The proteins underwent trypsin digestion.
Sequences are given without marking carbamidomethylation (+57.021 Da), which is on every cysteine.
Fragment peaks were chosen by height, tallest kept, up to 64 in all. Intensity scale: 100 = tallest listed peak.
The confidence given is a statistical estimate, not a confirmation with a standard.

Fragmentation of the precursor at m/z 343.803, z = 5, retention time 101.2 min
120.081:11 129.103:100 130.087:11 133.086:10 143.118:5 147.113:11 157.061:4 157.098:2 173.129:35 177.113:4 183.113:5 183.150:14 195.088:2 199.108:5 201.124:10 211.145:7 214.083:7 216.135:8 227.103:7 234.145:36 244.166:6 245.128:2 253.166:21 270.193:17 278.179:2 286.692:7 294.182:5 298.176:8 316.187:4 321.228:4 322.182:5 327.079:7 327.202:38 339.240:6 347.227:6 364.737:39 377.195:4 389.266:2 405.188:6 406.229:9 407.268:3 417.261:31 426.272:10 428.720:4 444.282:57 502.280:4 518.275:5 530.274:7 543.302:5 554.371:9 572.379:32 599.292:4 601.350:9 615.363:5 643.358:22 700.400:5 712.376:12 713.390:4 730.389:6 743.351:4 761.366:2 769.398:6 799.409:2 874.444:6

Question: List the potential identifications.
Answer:
  IRFPESSGIGVKPISK, fairly confident

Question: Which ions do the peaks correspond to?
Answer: 147.113 = y(1); 234.145 = y(2); 347.227 = y(3); 444.282 = y(4); 572.379 = y(5); 286.692 = y(5)²⁺; 364.737 = y(7)²⁺; 601.350 = y(12)²⁺; 270.193 = b(2); 417.261 = b(3); 643.358 = b(5); 322.182 = b(5)²⁺; 730.389 = b(6); 874.444 = b(8); 129.103 = y(1)-H2O; 130.087 = y(1)-NH3; 216.135 = y(2)-H2O; 426.272 = y(4)-H2O; 554.371 = y(5)-H2O; 278.179 = y(5)-NH3²⁺; 253.166 = b(2)-NH3; 712.376 = b(6)-H2O; 799.409 = b(7)-H2O; 428.720 = b(8)-H2O²⁺; 389.266 = a(3); 615.363 = a(5); 157.098 = GV internal; 173.129 = IS-CO internal; 183.113 = IS-H2O internal; 183.150 = PI-CO internal; 199.108 = PE-CO internal; 201.124 = IS internal; 211.145 = PI internal; 227.103 = PE internal; 245.128 = FP internal; 298.176 = PIS internal; 327.202 = GIGV internal; 339.240 = KPI internal; 530.274 = RFPE internal; 120.081 = imm(F)

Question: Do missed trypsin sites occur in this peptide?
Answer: n = 1; after R2.